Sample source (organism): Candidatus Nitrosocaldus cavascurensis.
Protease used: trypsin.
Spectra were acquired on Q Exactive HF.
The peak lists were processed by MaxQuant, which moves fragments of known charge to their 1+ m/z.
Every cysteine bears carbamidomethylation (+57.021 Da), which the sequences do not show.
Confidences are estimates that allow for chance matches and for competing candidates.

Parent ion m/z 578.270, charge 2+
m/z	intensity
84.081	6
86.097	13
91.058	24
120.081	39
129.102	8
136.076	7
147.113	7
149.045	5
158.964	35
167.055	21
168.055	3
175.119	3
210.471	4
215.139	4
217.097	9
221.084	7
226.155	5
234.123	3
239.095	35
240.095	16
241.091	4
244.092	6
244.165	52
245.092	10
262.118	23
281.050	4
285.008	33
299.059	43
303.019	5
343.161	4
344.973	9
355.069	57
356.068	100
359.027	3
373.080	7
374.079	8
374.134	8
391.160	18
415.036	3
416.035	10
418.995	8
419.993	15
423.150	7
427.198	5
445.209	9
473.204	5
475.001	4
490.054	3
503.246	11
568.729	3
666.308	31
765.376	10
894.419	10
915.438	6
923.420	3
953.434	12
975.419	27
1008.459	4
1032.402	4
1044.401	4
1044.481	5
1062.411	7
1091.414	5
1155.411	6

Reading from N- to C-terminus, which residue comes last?
Lysine, symbol K.

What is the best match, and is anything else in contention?
FNEVYGSDPK - 0.99

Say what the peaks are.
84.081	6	K-NH3 immonium
86.097	13	none
91.058	24	none
120.081	39	F immonium
129.102	8	y1-H2O
136.076	7	Y immonium
147.113	7	y1
149.045	5	none
158.964	35	none
167.055	21	none
168.055	3	none
175.119	3	none
210.471	4	none
215.139	4	none
217.097	9	none
221.084	7	none
226.155	5	y2-H2O
234.123	3	a2
239.095	35	none
240.095	16	none
241.091	4	none
244.092	6	none
244.165	52	y2
245.092	10	b2-NH3
262.118	23	b2
281.050	4	none
285.008	33	none
299.059	43	none
303.019	5	none
343.161	4	int(NEV)
344.973	9	none
355.069	57	none
356.068	100	none
359.027	3	none
373.080	7	none
374.079	8	none
374.134	8	b3-NH3
391.160	18	b3
415.036	3	none
416.035	10	none
418.995	8	none
419.993	15	none
423.150	7	int(YGSD)
427.198	5	none
445.209	9	none
473.204	5	b4-NH3
475.001	4	none
490.054	3	none
503.246	11	y5
568.729	3	none
666.308	31	y6
765.376	10	y7
894.419	10	y8
915.438	6	none
923.420	3	none
953.434	12	none
975.419	27	none
1008.459	4	y9
1032.402	4	none
1044.401	4	none
1044.481	5	none
1062.411	7	none
1091.414	5	none
1155.411	6	none

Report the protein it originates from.
Peptide/opine/nickel ABC uptake transporter, substrate-binding protein (NCAV_0776, A0A2K5AQR5), residues 246 to 255.